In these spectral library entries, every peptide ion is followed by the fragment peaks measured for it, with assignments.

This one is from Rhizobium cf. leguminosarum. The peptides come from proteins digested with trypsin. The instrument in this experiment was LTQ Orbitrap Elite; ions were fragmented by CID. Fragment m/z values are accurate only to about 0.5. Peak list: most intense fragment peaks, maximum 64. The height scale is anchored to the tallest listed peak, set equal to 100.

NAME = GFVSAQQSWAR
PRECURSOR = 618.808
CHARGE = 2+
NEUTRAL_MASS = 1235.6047
    (245.99,14) "y2"
    (286.92,11)
    (303.98,25) "b3"
    (339.01,12)
    (345.01,9)
    (391.15,10) "b4"
    (400.14,10)
    (432.15,20) "y3"
    (444.15,14) "b5-H2O"
    (454.59,23)
    (455.04,12)
    (462.15,14) "b5"
    (485.70,11)
    (504.18,16)
    (516.70,47) "y9^2+"
    (517.16,20)
    (519.18,41) "y4"
    (533.10,12)
    (560.12,56)
    (561.23,11)
    (566.01,40)
    (568.23,12)
    (568.75,9)
    (569.19,9)
    (583.53,25)
    (590.25,12) "b6"
    (595.00,17)
    (598.25,15)
    (598.86,9)
    (600.26,13)
    (601.20,23)
    (602.17,9)
    (606.57,9)
    (608.73,39)
    (609.28,100)
    (609.67,70) "prec-H2O^2+"
    (610.20,34)
    (637.21,9)
    (638.26,9)
    (647.28,28) "y5"
    (648.25,8) "y5 13C"
    (718.29,17) "b7"
    (727.79,97)
    (728.18,81)
    (728.68,31)
    (766.29,10)
    (767.31,10)
    (775.35,44) "y6"
    (776.36,12) "y6 13C"
    (784.34,69)
    (784.76,52)
    (805.28,18) "b8"
    (839.88,11)
    (840.40,12)
    (846.43,21) "y7"
    (848.55,22)
    (908.36,24)
    (909.35,14)
    (916.38,8) "y8-NH3"
    (933.40,74) "y8"
    (934.43,30) "y8 13C"
    (991.40,15) "b9"
    (1032.40,10) "y9"
    (1062.51,9) "b10"
//
Match probability: 99%

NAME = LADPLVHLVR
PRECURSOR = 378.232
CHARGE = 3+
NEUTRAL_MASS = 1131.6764
    (156.92,9) "y1-H2O or a2"
    (184.92,10) "b2"
    (262.51,1)
    (283.00,1)
    (300.00,6) "b3"
    (307.15,2)
    (310.94,1)
    (311.94,2)
    (350.08,2)
    (360.11,1)
    (361.10,1)
    (369.14,3)
    (369.53,3)
    (370.10,1)
    (417.18,38) "y7^2+"
    (417.67,18)
    (425.14,1)
    (444.17,2)
    (465.74,2) "y8-H2O^2+"
    (466.24,2)
    (474.69,100) "y8^2+"
    (475.17,57)
    (510.20,44)
    (510.68,26) "y9^2+"
    (515.25,2)
    (524.21,3) "y4"
    (525.22,1) "y4 13C"
    (623.41,1)
//
Match probability: 99%